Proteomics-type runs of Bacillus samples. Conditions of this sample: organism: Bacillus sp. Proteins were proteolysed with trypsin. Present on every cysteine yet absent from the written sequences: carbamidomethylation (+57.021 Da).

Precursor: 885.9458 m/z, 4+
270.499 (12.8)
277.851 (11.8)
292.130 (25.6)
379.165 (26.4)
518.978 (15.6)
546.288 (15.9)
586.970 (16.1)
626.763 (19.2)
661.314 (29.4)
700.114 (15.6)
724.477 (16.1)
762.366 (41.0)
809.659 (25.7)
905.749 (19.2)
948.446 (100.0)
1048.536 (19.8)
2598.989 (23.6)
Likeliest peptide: VSYQVENTRVGQVANYDKLTLDVWTDGSTGPK
Assignment confidence: 60%
Precursor neutral mass: 3539.754 Da
Peak assignments: 546.288 -> y6; 661.314 -> y7; 762.366 -> y8; 948.446 -> y9; 292.130 -> int YQ